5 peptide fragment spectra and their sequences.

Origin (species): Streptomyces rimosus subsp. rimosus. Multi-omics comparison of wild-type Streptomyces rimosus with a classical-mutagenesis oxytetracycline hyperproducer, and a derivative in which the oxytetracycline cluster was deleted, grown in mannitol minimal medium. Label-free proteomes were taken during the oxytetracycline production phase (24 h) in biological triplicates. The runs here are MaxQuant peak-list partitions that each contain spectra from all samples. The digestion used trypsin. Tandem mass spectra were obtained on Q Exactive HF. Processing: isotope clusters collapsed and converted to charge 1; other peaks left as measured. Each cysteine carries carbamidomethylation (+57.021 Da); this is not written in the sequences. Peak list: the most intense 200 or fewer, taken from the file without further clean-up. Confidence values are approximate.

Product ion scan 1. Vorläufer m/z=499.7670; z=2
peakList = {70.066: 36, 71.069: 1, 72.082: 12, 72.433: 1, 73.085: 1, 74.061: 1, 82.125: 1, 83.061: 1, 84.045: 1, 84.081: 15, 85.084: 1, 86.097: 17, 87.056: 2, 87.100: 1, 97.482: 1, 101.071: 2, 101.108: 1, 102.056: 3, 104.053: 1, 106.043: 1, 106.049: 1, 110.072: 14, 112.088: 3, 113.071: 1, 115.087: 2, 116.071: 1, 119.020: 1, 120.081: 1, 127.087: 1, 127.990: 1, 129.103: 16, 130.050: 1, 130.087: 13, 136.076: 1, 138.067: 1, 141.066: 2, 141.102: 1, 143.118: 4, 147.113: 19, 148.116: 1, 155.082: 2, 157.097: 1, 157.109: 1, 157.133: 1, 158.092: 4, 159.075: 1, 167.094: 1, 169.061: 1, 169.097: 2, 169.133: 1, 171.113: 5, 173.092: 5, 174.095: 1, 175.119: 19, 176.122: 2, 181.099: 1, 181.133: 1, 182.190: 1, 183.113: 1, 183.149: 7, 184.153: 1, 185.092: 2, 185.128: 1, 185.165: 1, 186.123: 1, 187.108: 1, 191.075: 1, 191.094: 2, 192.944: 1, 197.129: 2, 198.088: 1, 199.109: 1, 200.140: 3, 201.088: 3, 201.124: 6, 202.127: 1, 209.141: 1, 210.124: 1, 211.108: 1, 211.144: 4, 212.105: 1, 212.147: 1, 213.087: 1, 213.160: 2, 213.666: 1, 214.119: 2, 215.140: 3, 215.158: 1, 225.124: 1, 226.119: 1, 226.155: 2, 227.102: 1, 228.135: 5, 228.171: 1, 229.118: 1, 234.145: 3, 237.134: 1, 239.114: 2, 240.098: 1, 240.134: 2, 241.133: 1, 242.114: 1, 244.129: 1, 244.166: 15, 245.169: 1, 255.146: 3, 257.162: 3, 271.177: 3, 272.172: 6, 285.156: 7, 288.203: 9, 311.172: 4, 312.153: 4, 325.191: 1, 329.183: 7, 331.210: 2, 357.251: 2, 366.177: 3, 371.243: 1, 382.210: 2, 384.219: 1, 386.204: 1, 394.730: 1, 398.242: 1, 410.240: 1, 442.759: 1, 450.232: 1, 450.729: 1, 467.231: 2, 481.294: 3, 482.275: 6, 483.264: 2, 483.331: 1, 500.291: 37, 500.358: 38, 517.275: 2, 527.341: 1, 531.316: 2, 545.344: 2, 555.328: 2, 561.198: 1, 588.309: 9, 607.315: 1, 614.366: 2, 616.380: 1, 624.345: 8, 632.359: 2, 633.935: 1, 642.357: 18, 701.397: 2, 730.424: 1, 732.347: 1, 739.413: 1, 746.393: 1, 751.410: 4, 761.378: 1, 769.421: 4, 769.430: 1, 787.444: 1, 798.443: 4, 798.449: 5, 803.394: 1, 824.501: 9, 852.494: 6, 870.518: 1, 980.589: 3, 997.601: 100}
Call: AEPLAADGVR
Estimated confidence: very strong, 99%
Error: +0.2 ppm
Matched intensity: 20%
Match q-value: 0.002
Protein match: 2-(Hydroxymethyl)glutarate dehydrogenase (hgd, A0ABY3Z929)
Stretches of unproven order: A1-E2, A6-D7, G8-V9
Identified fragments: 175.12 = y1+, 331.21 = y3+, 517.28 = y5+, 588.31 = y6+, 701.40 = y7+, 798.45 = y8+, 201.09 = b2+, 157.11 = y1-H2O+, 158.09 = y1-NH3+, 257.16 = y2-NH3+, 173.09 = a2+, 70.07 = imm. P, 72.08 = imm. V, 84.05 = imm. E-H2O, 86.10 = imm. L/I, 102.06 = imm. E, 112.09 = imm. R-NH3, 71.07 = imm. P isotope, 73.09 = imm. V isotope, 87.10 = imm. L/I isotope, 174.10 = a2+ isotope, 176.12 = y1+ isotope

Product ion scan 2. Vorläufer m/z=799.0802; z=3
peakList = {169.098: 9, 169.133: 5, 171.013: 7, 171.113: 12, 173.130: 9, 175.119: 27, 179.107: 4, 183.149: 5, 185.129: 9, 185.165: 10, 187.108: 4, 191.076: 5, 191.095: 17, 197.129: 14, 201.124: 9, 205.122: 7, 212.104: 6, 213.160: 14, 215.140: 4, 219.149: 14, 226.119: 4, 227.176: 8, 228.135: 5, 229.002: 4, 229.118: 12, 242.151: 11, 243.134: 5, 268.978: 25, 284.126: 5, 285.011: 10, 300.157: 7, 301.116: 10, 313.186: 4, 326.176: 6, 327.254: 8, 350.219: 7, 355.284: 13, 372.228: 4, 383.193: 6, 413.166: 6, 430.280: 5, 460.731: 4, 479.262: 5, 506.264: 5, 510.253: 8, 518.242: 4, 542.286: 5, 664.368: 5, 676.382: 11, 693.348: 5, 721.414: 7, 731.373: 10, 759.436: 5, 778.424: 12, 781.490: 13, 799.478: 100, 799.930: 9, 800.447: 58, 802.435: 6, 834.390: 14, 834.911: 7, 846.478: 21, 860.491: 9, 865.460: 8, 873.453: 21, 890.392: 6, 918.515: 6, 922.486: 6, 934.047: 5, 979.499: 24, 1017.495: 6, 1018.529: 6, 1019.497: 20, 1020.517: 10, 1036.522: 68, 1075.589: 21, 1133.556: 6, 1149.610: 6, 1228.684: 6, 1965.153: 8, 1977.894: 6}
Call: ANDASTVFDLVILGGGSGGYAAALR
Estimated confidence: very strong, 99%
Error: +0.3 ppm
Matched intensity: 24%
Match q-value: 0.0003
Protein match: Dihydrolipoyl dehydrogenase (pdhD, A0ABY3Z8M6)
Stretches of unproven order: A1-D3, A4-T6, V7-V11, G19-A21, A22-L24
Identified fragments: 175.12 = y1+, 430.28 = y4+, 721.41 = y7+, 778.42 = y8+, 865.46 = y9+, 922.49 = y10+, 979.50 = y11+, 1036.52 = y12+, 1149.61 = y13+, 918.52 = y19++, 301.12 = b3+, 1133.56 = b11+, 1019.50 = y12-NH3+, 510.25 = y12-NH3++, 228.14 = LGG internal

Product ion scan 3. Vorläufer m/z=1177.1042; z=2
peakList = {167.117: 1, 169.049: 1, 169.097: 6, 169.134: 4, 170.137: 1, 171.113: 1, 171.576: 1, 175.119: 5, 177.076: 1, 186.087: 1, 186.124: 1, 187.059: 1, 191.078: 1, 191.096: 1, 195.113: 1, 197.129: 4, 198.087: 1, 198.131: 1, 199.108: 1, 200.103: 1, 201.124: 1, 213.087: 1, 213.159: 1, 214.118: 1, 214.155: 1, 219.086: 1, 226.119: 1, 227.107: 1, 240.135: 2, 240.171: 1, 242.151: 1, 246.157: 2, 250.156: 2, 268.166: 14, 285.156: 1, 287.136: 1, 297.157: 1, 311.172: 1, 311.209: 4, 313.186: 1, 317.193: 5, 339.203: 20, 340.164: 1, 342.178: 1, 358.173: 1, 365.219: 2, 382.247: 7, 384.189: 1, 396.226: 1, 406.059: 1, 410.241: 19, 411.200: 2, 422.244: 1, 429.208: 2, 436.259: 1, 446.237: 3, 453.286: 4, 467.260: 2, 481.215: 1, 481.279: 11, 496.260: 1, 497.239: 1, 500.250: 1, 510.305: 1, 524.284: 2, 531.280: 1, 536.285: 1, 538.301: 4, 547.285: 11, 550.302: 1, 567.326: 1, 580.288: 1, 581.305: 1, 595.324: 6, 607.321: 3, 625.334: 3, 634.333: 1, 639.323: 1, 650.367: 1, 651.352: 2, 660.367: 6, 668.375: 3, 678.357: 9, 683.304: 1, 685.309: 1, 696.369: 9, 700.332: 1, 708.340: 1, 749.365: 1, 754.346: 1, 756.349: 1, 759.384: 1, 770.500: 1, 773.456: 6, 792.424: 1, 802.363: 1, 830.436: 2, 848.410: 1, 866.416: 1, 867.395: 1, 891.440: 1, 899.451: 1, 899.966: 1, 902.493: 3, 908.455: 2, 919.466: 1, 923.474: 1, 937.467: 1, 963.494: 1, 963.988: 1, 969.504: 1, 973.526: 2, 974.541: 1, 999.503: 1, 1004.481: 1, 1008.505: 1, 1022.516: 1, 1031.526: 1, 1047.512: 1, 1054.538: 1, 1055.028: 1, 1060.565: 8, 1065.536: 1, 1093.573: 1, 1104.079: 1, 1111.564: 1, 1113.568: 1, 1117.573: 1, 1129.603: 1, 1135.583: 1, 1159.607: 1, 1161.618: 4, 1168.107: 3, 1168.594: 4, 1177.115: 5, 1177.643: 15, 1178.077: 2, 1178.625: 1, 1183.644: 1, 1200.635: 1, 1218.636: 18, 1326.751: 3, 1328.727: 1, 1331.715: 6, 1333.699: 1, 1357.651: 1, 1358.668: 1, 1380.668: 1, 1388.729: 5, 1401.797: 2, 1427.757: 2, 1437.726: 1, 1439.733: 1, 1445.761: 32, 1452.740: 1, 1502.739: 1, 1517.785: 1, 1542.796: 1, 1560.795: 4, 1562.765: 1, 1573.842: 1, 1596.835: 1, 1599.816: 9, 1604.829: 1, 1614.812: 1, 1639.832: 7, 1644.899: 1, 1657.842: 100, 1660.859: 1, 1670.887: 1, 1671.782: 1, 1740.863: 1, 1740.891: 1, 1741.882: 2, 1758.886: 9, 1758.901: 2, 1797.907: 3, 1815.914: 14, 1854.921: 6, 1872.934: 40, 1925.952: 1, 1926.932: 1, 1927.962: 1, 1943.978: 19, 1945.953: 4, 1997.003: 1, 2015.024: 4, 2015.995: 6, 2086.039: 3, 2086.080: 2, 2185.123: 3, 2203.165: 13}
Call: APVAAAGGTPDGGLGTSAELITEAAR
Estimated confidence: very strong, 99%
Error: +0.7 ppm
Matched intensity: 78%
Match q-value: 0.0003
Protein match: phosphoenolpyruvate--glycerone phosphotransferase (dhaM, A0ABY3ZC83)
Stretches of unproven order: A1-P2
Identified fragments: 175.12 = y1+, 246.16 = y2+, 317.19 = y3+, 446.24 = y4+, 547.29 = y5+, 660.37 = y6+, 773.46 = y7+, 902.49 = y8+, 973.53 = y9+, 1060.57 = y10+, 1161.62 = y11+, 1218.64 = y12+, 1331.72 = y13+, 1388.73 = y14+, 1445.76 = y15+, 1560.80 = y16+, 1657.84 = y17+, 1758.89 = y18+, 1815.91 = y19+, 1872.93 = y20+, 1943.98 = y21+, 2015.02 = y22+, 2086.04 = y23+, 2185.12 = y24+, 169.10 = b2+, 268.17 = b3+, 339.20 = b4+, 410.24 = b5+, 481.28 = b6+, 538.30 = b7+, 595.32 = b8+, 696.37 = b9+, 908.46 = b11+, 1135.58 = b14+, 1380.67 = b17+, 429.21 = y4-NH3+, 1200.64 = y12-H2O+, 1427.76 = y15-H2O+, 1542.80 = y16-H2O+, 1639.83 = y17-H2O+, 1740.89 = y18-H2O+, 1741.88 = y18-NH3+, 1797.91 = y19-H2O+, 899.45 = y19-H2O++, 1854.92 = y20-H2O+, 1925.95 = y21-H2O+, 1926.93 = y21-NH3+, 963.49 = y21-H2O++, 1997.00 = y22-H2O+, 999.50 = y22-NH3++, 250.16 = b3-H2O+, 678.36 = b9-H2O+, 1004.48 = b13-H2O+, 1117.57 = b14-H2O+, 1562.77 = b19-H2O+, 240.17 = a3+, 311.21 = a4+, 382.25 = a5+, 453.29 = a6+, 510.31 = a7+, 567.33 = a8+, 668.38 = a9+, 1168.11 = precursor-H2O++, 1168.59 = precursor-NH3++, 169.13 = PV-CO internal, 171.11 = VA internal, 186.09 = AGG internal, 197.13 = PV internal, 199.11 = TP internal, 200.10 = AAG internal, 213.09 = PD internal, 214.12 = AAA internal, 242.15 = VAA internal, 285.16 = GGLG internal, 287.14 = AGGT internal, 313.19 = VAAA internal, 467.26 = PVAAAG internal, 497.24 = PDGGLG internal, 170.14 = PV-CO internal isotope, 198.13 = PV internal isotope, 963.99 = y21-H2O++ isotope

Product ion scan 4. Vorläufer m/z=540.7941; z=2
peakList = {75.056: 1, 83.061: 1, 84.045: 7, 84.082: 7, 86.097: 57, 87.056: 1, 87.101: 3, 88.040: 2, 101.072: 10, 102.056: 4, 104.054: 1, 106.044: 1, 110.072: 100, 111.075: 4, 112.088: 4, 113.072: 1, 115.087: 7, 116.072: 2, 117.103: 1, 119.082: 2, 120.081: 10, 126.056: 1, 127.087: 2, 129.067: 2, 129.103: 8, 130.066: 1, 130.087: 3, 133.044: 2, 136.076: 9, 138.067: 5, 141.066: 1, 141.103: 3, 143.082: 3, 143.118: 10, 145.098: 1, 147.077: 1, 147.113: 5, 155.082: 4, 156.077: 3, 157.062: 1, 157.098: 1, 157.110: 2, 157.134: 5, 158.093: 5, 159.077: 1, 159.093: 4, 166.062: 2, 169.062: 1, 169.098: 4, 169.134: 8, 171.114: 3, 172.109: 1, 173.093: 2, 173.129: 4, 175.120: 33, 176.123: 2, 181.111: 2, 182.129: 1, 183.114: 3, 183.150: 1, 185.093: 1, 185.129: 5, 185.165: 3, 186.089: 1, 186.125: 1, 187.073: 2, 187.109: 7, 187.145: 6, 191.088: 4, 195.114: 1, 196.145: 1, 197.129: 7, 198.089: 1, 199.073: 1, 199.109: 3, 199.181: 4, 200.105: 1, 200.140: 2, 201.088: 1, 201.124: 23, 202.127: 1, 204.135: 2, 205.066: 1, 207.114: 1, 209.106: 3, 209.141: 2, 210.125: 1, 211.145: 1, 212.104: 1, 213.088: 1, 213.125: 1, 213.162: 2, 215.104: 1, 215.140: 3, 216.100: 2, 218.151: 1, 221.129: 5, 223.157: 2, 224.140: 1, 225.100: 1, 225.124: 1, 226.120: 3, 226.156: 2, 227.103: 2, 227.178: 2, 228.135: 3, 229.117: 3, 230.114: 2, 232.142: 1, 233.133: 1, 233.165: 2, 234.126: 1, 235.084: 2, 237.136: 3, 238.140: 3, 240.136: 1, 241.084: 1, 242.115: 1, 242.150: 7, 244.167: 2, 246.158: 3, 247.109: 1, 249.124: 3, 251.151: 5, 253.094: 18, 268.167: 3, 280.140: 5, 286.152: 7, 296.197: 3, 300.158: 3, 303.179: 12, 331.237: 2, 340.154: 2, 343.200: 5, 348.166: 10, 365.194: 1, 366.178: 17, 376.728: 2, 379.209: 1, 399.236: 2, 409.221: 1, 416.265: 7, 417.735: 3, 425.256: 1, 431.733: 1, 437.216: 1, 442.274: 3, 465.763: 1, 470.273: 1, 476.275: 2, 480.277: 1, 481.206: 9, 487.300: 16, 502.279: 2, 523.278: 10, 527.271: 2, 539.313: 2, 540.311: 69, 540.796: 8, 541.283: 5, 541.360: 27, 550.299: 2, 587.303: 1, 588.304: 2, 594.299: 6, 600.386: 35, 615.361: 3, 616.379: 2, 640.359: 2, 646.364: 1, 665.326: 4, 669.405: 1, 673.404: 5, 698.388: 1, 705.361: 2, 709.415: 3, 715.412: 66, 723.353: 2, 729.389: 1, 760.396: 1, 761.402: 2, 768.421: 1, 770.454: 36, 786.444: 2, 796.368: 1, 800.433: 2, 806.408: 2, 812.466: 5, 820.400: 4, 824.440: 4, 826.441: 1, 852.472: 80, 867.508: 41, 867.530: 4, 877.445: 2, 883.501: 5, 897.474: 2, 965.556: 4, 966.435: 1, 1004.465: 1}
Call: DLHDLAIQR
Estimated confidence: very strong, 99%
Error: +1.2 ppm
Matched intensity: 51%
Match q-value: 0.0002
Stretches of unproven order: none
Identified fragments: 175.12 = y1+, 303.18 = y2+, 416.27 = y3+, 487.30 = y4+, 600.39 = y5+, 715.41 = y6+, 852.47 = y7+, 965.56 = y8+, 229.12 = b2+, 366.18 = b3+, 481.21 = b4+, 665.33 = b6+, 157.11 = y1-H2O+, 158.09 = y1-NH3+, 286.15 = y2-NH3+, 399.24 = y3-NH3+, 470.27 = y4-NH3+, 698.39 = y6-NH3+, 417.74 = y7-H2O++, 348.17 = b3-H2O+, 760.40 = b7-H2O+, 88.04 = a1+, 201.12 = a2+, 540.80 = precursor++, 157.13 = LA-CO internal, 185.13 = LA internal, 223.16 = LH-CO internal, 225.10 = HD-CO internal, 242.15 = IQ internal, 251.15 = LH internal, 253.09 = HD internal, 300.16 = DLA internal, 437.22 = HDLA internal, 84.05 = imm. Q-NH3, 86.10 = imm. L/I, 101.07 = imm. Q, 110.07 = imm. H, 112.09 = imm. R-NH3, 87.10 = imm. L/I isotope, 111.08 = imm. H isotope, 176.12 = y1+ isotope, 202.13 = a2+ isotope

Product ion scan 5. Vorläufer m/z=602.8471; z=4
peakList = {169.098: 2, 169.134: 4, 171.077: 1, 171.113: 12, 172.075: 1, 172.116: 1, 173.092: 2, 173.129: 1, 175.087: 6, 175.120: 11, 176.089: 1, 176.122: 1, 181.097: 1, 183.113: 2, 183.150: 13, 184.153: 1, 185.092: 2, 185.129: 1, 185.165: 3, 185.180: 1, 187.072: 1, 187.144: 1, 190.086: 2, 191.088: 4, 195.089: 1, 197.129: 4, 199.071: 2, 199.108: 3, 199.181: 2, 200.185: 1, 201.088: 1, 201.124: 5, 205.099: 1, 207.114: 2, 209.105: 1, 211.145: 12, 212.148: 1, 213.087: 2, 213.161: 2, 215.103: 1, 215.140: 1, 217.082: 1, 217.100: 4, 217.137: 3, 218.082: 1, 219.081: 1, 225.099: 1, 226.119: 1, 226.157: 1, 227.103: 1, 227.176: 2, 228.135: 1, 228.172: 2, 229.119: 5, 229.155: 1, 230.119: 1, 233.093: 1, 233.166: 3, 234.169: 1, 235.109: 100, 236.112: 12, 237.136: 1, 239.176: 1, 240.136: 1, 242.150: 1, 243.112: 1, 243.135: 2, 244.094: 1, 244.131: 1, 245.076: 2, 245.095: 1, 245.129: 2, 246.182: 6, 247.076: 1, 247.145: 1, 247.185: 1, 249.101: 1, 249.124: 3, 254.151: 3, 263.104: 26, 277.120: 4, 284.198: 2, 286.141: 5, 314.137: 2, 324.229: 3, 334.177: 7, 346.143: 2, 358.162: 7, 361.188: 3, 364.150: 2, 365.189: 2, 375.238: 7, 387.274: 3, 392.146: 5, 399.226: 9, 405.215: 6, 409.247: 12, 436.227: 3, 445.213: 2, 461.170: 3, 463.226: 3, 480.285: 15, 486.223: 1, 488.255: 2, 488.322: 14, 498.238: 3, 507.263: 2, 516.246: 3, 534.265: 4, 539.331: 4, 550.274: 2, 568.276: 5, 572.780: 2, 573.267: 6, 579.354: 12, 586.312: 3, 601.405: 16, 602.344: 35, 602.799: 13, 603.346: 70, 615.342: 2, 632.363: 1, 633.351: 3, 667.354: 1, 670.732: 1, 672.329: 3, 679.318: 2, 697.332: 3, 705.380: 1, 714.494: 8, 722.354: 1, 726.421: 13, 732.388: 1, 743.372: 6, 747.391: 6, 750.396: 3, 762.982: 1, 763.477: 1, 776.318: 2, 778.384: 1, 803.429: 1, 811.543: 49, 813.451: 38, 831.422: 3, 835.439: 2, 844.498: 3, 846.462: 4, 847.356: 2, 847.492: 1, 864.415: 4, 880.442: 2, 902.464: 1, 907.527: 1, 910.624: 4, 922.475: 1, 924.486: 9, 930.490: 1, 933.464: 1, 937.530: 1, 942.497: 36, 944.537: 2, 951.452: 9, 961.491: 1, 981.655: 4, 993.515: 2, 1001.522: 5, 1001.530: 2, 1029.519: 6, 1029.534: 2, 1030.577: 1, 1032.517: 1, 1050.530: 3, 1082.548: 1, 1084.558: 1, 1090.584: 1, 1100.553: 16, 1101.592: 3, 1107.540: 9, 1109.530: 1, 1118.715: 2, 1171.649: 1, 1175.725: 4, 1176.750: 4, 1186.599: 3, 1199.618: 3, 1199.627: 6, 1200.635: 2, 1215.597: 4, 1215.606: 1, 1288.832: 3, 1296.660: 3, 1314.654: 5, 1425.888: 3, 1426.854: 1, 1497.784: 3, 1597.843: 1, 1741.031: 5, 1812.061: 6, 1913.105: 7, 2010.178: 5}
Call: LGIDPTATDVHLGHAVPLIILSR
Estimated confidence: very strong, 99%
Error: +0.2 ppm
Matched intensity: 19%
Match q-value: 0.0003
Protein match: Tyrosine--tRNA ligase (tyrS, A0ABY3Z915)
Stretches of unproven order: L1-G2, T8-D9, L21-S22
Identified fragments: 175.12 = y1+, 375.24 = y3+, 488.32 = y4+, 714.49 = y6+, 811.54 = y7+, 910.62 = y8+, 981.66 = y9+, 1118.72 = y10+, 1175.73 = y11+, 1288.83 = y12+, 1425.89 = y13+, 762.98 = y14++, 1741.03 = y16+, 1812.06 = y17+, 1913.11 = y18+, 2010.18 = y19+, 670.73 = y19+++, 171.11 = b2+, 284.20 = b3+, 399.23 = b4+, 1597.84 = b16+, 245.13 = y2-NH3+, 579.35 = y11-H2O++, 705.38 = b14-H2O++, 286.14 = GID internal, 314.14 = DPT internal, 324.23 = PLI internal, 486.22 = PTATD internal, 172.12 = b2+ isotope, 176.12 = y1+ isotope, 763.48 = y14++ isotope